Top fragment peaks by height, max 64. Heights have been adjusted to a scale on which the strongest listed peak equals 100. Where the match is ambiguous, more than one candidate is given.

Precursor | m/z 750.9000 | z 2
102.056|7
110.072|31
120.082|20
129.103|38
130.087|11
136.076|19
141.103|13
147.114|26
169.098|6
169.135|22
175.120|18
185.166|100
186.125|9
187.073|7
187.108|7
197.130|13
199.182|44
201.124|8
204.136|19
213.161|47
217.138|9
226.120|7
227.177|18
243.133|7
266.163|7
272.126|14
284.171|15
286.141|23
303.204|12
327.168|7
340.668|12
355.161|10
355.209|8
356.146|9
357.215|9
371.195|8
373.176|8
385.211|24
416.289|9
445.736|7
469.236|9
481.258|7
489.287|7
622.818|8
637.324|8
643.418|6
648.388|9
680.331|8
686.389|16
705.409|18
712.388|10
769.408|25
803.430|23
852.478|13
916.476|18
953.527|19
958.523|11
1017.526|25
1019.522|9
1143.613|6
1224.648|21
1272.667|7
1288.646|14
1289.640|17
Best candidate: VIGDVTFGPM(ox)LAHK 0.99
Molecular formula: C68H109N17O19S
Calculated mass: 1499.7806 Da
Precursor error: +3.2 ppm
Intensity explained: 57%
Bonds covered: 9 of 13
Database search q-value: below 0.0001
Protein: Dihydrolipoyl dehydrogenase (LPD1, Q59RQ6)
Species: Candida albicans
Measured neutral mass: 1499.785 Da
Order taken from the database: V1-I2, G3-D4, P9-L11
Matched peaks:
* 110.072 = Imm-H
* 120.082 = Imm-F
* 129.103 = y1-H2O
* 130.087 = y1-NH3
* 147.114 = y1
* 185.166 = a2
* 213.161 = b2
* 266.163 = y2-H2O
* 272.126 = GDV internal
* 284.171 = y2
* 286.141 = IGD internal
* 355.209 = y3
* 357.215 = a4
* 373.176 = GDVT internal
* 385.211 = b4
* 648.388 = y6-CH4SO
* 705.409 = y7-CH4SO
* 712.388 = y6
* 769.408 = y7
* 852.478 = y8-CH4SO
* 916.476 = y8
* 953.527 = y9-CH4SO
* 1017.526 = y9
* 1224.648 = y12-CH4SO
* 1288.646 = y12
* 1289.640 = y12 M+1

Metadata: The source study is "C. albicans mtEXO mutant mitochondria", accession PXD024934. Organism: Candida albicans. Sample conditions: material: isolated mitochondria; extract: FASP trypsin digest. Digestion of the proteins employed trypsin. Spectra were acquired by HCD fragmentation; the instrument was LTQ Orbitrap Elite.